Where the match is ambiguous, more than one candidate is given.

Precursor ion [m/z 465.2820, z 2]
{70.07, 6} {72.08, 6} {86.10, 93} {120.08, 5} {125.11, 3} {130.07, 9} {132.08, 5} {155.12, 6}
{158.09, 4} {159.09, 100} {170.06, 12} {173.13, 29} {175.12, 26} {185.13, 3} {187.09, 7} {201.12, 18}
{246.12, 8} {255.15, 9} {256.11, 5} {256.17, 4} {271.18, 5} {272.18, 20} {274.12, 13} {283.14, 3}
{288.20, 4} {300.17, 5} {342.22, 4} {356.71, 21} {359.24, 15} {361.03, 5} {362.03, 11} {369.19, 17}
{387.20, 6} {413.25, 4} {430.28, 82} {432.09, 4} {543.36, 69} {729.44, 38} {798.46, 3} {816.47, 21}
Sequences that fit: {"LSWLAALR": "99%"}
PTMs: none
Elemental formula: C44H72N12O10
Error: +0.0 ppm
Share of listed intensity explained: 87%
Backbone bonds with an ion: 7 of 7
Protein match: Exodeoxyribonuclease III (FRAAL1883, Q0RPJ8)
Protein positions: 126-133
Protein's organism: Frankia alni
Observed mass: 928.549 Da
Order taken from the database: none
Ion assignments: 175.12 y1, 288.20 y2, 359.24 y3, 430.28 y4, 543.36 y5, 729.44 y6, 816.47 y7, 201.12 b2, 387.20 b3, 158.09 y1-NH3, 271.18 y2-NH3, 342.22 y3-NH3, 413.25 y4-NH3, 356.71 y6-NH3 2+, 798.46 y7-H2O, 369.19 b3-H2O, 173.13 a2, 185.13 int(LA), 246.12 int(SW-CO), 256.11 int(SW-H2O), 256.17 int(LAA), 272.18 int(WL-CO), 274.12 int(SW), 300.17 int(WL), 86.10 imm(L/I), 159.09 imm(W)

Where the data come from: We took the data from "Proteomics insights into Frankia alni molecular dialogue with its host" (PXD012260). The specimen is from Frankia alni ACN14a. Sample details: strain: ACN14a. The proteins were cleaved with trypsin. Spectra from Q Exactive.